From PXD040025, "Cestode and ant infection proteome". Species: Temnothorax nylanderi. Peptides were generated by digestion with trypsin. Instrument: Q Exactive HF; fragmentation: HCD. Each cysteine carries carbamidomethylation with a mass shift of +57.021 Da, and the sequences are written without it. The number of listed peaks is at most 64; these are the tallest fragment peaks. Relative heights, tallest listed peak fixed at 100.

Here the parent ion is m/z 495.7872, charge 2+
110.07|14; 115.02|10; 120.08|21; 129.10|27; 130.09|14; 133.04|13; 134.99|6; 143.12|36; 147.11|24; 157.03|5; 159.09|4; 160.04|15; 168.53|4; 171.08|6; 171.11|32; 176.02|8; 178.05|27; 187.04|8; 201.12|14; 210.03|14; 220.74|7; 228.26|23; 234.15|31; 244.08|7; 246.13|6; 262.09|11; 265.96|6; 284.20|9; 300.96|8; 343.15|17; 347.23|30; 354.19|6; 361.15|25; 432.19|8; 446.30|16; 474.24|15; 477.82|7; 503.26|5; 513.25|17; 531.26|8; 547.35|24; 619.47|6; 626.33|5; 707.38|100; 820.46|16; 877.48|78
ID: LGICTVLSK
Probability: 99%
Other candidates: n/a
Calculated monoisotopic mass: 989.5580 Da
Bond coverage: 8 of 8
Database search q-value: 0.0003
Order taken from the database: none
Peak assignments: 129.10 = y1-H2O+, 130.09 = y1-NH3+, 133.04 = imm C(cam), 143.12 = a2+, 147.11 = y1+, 171.11 = b2+, 201.12 = int(TV), 234.15 = y2+, 244.08 = int(CT-H2O), 262.09 = int(CT), 284.20 = b3+, 343.15 = int(CTV-H2O), 347.23 = y3+, 354.19 = y6++, 361.15 = int(CTV), 432.19 = int(GICT), 446.30 = y4+, 474.24 = int(ICTV), 547.35 = y5+, 626.33 = b6-H2O+, 707.38 = y6+, 820.46 = y7+, 877.48 = y8+